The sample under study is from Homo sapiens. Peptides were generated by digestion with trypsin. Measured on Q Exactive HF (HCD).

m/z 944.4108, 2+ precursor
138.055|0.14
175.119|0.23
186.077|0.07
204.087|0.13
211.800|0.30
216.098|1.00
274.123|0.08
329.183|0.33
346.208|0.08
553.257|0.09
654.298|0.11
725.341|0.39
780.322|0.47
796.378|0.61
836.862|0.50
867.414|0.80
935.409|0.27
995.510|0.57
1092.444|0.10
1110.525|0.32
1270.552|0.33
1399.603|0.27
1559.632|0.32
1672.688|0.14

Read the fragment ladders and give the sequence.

The precursor ion at m/z 944.4108 carries charge 2+, so its neutral mass is 1886.807 Da.

Stepping through the y ions from the C-terminus, beginning from water plus a proton (19.018):
y1 175.119: +156.101 = R
y 553.257: +378.138 = unidentified residues
y 654.298: +101.041 = T
y 725.341: +71.043 = A
y 796.378: +71.037 = A
y 867.414: +71.036 = A
y 995.510: +128.096 = K
y 1110.525: +115.015 = D
y 1270.552: +160.027 = C(+57.02)
y 1399.603: +129.051 = E
y 1559.632: +160.029 = C(+57.02)
Subtracting the last y ion from MH+: 328.18 = unidentified residues

Here is the b series, read from the N-terminus and starting from a proton (1.007):
b2 216.098: +215.091 = a gap, perhaps N + T, or Q + S
b3 329.183: +113.085 = L/I
b 1092.444: +763.261 = unidentified residues

Combined: <215.091>LC[Carbamidomethyl]EC[Carbamidomethyl]DKAAAT<378.138>R. These steps give only the mass of each gap. Leu and Ile weigh the same, so both are written L.

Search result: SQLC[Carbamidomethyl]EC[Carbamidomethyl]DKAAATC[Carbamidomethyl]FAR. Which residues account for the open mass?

SQ weighs 215.091, for the gap of 215.091.
C[Carbamidomethyl]FA weighs 378.136, for the gap of 378.138.
Total: 1886.807 Da calculated, 1886.807 Da from the precursor.

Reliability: high, 99%
Peak assignments:
mz,ion
175.119,y1
216.098,b2
274.123,int LC[Carbamidomethyl]
329.183,b3
553.257,y4
654.298,y5
725.341,y6
780.322,y13++
796.378,y7
836.862,y14++
867.414,y8
935.409,precursor-H2O++
995.510,y9
1092.444,b9
1110.525,y10
1270.552,y11
1399.603,y12
1559.632,y13